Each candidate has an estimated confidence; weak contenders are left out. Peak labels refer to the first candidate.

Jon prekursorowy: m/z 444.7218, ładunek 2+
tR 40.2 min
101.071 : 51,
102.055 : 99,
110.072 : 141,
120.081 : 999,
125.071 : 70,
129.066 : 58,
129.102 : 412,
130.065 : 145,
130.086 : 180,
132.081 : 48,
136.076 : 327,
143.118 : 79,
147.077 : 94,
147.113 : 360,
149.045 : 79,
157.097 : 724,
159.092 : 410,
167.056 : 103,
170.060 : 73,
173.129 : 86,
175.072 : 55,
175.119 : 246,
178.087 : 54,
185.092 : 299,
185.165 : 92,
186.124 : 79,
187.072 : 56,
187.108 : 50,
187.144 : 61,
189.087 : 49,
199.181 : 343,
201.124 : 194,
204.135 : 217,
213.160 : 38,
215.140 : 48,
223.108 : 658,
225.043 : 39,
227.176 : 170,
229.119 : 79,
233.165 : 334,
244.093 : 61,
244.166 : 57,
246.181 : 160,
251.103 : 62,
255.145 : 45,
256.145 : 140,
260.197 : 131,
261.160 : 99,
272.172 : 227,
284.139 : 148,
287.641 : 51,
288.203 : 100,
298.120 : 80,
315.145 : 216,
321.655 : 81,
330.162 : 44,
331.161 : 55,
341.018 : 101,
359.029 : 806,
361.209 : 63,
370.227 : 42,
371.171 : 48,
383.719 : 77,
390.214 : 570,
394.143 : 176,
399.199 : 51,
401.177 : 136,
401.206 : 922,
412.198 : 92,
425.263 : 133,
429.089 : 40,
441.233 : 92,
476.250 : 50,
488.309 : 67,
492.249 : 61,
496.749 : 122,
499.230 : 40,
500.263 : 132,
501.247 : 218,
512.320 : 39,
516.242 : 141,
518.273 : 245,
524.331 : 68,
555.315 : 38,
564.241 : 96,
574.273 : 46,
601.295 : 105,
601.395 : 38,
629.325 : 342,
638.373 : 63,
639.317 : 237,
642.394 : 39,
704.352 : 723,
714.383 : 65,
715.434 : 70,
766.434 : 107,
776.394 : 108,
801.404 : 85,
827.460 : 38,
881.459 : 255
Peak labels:
101.071	immonium Q
129.102	y1-H2O
130.086	y1-NH3
147.113	y1
157.097	a2
159.092	immonium W
185.092	b2
186.124	y2-H2O
187.108	y2-NH3
204.135	y2
371.171	b3
390.214	y3
401.206	y6++
412.198	PWQ internal
499.230	b4
500.263	y4-H2O
501.247	y4-NH3
518.273	y4
704.352	y5
801.404	y6
Sequences that fit:
#1 SPWQWGK, secure, 99%
Modifications: none; Elemental formula: C43H57N11O10; Theoretical neutral mass: 887.4290 Da; Explained intensity: 36%; Bond coverage: 6 of 6; Measured neutral mass: 887.429 Da; Stretches of unproven order: none

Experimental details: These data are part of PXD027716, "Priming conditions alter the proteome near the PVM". The biological source of the sample is Mus musculus. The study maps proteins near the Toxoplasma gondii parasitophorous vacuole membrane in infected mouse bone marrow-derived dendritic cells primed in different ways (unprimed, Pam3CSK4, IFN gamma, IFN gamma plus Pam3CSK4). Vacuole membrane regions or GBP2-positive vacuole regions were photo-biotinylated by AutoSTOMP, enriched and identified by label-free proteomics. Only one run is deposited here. Conditions of this sample: strain: T. gondii ME49 expressing GFP and luciferase; material: bone marrow-derived dendritic cells; treatment: Toxoplasma gondii infection; time: 2 h post-infection. Proteins were cut into peptides with trypsin. Fragmentation: HCD; instrument: Q Exactive HF.